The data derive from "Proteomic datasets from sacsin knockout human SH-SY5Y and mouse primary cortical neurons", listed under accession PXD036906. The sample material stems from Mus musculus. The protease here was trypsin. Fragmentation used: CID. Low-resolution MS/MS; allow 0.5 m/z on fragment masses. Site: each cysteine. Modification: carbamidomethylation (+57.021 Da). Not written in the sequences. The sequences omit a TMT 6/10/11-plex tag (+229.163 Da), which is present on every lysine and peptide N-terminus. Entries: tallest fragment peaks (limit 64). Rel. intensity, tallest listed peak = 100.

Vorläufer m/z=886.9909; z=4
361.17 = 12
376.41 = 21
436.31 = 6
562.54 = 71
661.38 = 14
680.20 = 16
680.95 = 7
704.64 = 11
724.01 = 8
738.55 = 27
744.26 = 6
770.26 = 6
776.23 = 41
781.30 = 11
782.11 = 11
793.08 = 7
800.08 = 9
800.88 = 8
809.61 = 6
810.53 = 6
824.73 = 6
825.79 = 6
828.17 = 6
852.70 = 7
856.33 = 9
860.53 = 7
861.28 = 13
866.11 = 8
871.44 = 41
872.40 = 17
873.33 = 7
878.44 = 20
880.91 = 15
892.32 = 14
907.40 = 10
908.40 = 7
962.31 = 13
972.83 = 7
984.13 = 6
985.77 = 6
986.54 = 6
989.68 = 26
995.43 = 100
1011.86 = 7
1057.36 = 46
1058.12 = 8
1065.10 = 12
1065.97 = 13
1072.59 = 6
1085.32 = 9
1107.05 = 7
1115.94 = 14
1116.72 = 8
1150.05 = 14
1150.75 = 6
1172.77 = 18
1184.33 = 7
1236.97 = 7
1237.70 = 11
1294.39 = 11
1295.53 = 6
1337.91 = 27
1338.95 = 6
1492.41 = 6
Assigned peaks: 376.41: y1, 436.31: y5(2+), 562.54: y2, 661.38: y3, 724.01: b9(2+), 866.11: y13(2+), 871.44: y5, 872.40: y5+i, 972.83: b14(2+), 985.77: b5-H2O, 986.54: b5-NH3, 1065.97: b16(2+), 1072.59: y7, 1115.94: b17(2+), 1172.77: b18(2+), 1294.39: b20(2+), 1337.91: b21(2+), 1492.41: b24(2+)
Candidate peptides:
1. KTDLSEQVSN(deam)GPVESVTLENSPLVWK 0.80
Measured neutral mass: 3543.934 Da